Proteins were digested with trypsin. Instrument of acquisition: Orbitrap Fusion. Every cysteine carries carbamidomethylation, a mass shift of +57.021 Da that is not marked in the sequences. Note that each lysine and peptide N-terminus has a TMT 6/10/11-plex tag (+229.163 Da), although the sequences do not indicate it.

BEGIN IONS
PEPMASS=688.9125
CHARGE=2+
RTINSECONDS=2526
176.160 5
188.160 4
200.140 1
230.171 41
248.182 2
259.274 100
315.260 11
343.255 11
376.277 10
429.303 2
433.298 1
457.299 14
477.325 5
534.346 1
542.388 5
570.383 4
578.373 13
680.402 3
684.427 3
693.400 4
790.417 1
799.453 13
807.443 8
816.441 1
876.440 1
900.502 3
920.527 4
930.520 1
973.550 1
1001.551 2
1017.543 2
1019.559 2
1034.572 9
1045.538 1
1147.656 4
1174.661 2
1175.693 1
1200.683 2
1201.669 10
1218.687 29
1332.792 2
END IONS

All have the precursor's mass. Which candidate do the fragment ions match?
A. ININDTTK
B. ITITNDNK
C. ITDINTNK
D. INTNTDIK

Answer: A, ININDTTK.

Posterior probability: 99%
Assigned peaks:
230.171  intact tag
315.260  a1
343.255  b1
376.277  y1
429.303  a2
457.299  b2
477.325  y2
542.388  a3
570.383  b3
578.373  y3
680.402  parent-NH3++
684.427  b4
693.400  y4
790.417  y5-NH3
799.453  b5
807.443  y5
900.502  b6
920.527  y6
973.550  a7
1001.551  b7
1017.543  y7-NH3
1034.572  y7